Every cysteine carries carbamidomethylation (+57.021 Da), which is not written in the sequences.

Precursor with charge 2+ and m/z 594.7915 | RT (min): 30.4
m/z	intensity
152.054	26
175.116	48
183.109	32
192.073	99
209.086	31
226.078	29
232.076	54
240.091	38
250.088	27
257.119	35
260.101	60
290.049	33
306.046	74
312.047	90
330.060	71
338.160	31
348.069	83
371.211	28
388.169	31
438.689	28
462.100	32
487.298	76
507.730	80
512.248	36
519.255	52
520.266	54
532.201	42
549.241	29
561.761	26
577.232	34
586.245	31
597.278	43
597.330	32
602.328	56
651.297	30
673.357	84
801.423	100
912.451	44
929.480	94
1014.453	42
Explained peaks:
* 801.423 = y7
* 929.480 = y8
* 673.357 = y6
* 487.298 = y4
* 602.328 = y5
* 520.266 = y9-H2O^2+
* 175.116 = y1
* 912.451 = y8-NH3
* 1014.453 = b9
* 388.169 = b3
Ranking:
- MQQQADQLAR: 99%
Modifications: none | Precursor mass error: -2.7 ppm | Bonds covered: 6 of 9 | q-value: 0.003 | Source protein: Uncharacterized protein gp29 (gp29, A9J7B2) | Measured neutral mass: 1187.568 Da | Order taken from the database: M1-Q2, Q7-A9

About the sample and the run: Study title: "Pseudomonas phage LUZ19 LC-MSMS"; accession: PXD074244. Sample: Pseudomonas phage LUZ19. Digestion of the proteins employed trypsin. Recorded on impact II.